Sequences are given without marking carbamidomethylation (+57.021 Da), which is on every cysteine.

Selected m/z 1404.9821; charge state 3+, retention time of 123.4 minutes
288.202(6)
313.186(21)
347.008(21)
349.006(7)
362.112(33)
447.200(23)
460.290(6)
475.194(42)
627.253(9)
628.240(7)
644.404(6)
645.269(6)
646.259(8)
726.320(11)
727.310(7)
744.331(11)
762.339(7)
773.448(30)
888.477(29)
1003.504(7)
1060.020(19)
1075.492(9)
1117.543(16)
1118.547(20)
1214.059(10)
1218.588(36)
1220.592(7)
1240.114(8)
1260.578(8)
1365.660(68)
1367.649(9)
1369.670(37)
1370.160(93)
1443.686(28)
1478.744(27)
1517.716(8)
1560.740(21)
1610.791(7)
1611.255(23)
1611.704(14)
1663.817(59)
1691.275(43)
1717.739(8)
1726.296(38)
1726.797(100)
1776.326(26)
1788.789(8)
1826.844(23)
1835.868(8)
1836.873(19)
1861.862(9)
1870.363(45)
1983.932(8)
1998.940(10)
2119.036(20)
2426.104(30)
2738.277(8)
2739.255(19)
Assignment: SCNLSTVACTSFFPSKPLGCYGDGGAIFTNDDELATAIR
Confidence in the match: secure
Elemental formula: C181H278N48O62S3 | Precursor error: +0.2 ppm | Explained intensity: 62% | Backbone bonds with an ion: 18 of 38 | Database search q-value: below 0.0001 | Protein match: UDP-2-acetamido-2-deoxy-3-oxo-D-glucuronate aminotransferase (wbpE, Q9HZ76) | Protein's organism: Pseudomonas aeruginosa | Precursor neutral mass: 4211.924 Da
Fragment assignments:
y_2 288.202
y_4 460.290
y_6 644.404
y_7 773.448
y_8 888.477
y_9 1003.504
y_10 1117.543
y_11 1218.588
y_12 1365.660
y_13 1478.744
y_16 1663.817
y_18 1835.868
y_19 1998.940
y_23 2426.104
y_26 2738.277
y_26++ 1369.670
y_32++ 1726.296
b_3 362.112
b_4 475.194
b_7 762.339
b_6-H2O 645.269
b_7-H2O 744.331
a_4 447.200
internal PSK 313.186
y_10 iso1 1118.547
y_26++ iso1 1370.160
y_32++ iso1 1726.797

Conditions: Taxonomy: Pseudomonas aeruginosa PAO1. Cells lysed by sonication; protein precipitated with ammonium acetate in methanol, reduced, alkylated and digested with trypsin; nanoLC-MS/MS on an EASY-nLC 1000 with a Q Exactive Plus, label-free shotgun proteomics. Recorded for this sample: strain: PAO1; material: cell lysate; medium: iron-starvation medium. The sample was digested using trypsin.